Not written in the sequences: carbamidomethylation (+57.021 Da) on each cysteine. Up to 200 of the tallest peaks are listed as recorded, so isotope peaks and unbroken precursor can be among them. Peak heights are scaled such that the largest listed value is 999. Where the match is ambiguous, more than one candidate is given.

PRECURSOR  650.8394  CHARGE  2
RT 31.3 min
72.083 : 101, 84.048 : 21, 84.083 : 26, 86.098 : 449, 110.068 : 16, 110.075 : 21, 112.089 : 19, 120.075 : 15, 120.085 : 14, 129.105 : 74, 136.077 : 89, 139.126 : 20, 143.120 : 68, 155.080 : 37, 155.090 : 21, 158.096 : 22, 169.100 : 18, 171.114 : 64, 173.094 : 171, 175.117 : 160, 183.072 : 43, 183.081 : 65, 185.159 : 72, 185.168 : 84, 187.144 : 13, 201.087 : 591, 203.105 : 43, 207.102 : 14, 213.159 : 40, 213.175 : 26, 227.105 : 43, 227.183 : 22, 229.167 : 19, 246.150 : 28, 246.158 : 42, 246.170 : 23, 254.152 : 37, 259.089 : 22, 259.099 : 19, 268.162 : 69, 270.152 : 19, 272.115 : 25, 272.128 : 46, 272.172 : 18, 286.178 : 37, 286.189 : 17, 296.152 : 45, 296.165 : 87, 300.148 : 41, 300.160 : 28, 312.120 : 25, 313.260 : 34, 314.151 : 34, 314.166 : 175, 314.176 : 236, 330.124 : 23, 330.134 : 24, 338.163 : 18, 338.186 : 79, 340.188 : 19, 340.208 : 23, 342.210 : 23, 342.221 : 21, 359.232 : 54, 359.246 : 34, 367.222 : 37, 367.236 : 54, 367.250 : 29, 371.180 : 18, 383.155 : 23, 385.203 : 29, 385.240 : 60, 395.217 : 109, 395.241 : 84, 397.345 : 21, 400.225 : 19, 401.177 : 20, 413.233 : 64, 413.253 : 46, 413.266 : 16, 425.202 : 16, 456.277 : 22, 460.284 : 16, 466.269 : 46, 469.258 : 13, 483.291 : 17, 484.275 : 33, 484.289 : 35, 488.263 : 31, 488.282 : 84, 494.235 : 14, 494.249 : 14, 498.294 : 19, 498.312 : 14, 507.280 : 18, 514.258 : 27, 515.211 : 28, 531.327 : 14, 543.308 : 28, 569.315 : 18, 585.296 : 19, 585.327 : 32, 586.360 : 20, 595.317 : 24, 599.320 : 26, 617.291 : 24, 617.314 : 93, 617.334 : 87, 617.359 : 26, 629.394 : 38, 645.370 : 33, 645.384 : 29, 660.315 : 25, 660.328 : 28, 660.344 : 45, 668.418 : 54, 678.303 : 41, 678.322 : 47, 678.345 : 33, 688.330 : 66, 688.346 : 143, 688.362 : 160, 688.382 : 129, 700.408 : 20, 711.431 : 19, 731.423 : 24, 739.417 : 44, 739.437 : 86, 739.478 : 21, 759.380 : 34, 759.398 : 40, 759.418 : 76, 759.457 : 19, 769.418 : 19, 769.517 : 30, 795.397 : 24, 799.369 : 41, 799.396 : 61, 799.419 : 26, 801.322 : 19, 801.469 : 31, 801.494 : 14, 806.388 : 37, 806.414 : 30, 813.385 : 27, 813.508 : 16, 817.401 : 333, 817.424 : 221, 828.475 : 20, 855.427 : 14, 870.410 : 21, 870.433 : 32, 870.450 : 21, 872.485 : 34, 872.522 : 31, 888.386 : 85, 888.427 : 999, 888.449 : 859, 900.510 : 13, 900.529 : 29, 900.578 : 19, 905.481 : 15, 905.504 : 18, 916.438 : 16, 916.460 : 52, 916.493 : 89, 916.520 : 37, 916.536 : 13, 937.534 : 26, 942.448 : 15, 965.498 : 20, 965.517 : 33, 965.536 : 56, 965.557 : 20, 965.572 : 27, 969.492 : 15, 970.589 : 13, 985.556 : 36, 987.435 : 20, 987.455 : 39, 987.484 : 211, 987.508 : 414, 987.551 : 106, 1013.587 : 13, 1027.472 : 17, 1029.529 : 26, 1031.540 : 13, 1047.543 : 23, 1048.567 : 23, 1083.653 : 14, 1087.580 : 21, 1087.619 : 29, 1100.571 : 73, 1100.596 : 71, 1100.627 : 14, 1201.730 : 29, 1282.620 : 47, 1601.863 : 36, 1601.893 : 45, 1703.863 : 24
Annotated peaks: y8+ 888.449; b2+ 201.087; imm L/I 86.098; y9+ 987.508; y7+ 817.401; b3+ 314.176; a2+ 173.094; y1+ 175.117; y6+ 688.362; imm V 72.083; y5+ 617.334; b3-H2O+ 296.165; y4+ 488.282; y10+ 1100.596; int(VA) 171.114; b4+ 413.233; y7-H2O+ 799.396; b5-H2O+ 466.269; y2+ 246.158; int(LV) 213.159; a3+ 286.178; y3+ 359.246; b5+ 484.275; y8-H2O+ 870.433; b8+ 813.385; y5-H2O+ 599.320; b6-H2O+ 595.317; b8-H2O+ 795.397; y3-NH3+ 342.210; y9-H2O+ 969.492; b9+ 942.448; y9++ 494.249
Interpretation: EALVAEAEELAR
Confidence: high
Elemental formula: C55H93N15O21
Intensity explained: 38%
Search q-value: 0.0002
Residues whose order the peaks leave open: E1-A2

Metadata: The sample was sourced from Streptomyces globisporus. Sample conditions: material: mycelium; setting: rhizosphere isolate of wild medicinal plants; medium: ISP-4 broth; time: 3 days growth; extract: intracellular proteins, tryptic digest. The peptides come from proteins digested with trypsin. The measurements were made on TripleTOF 5600.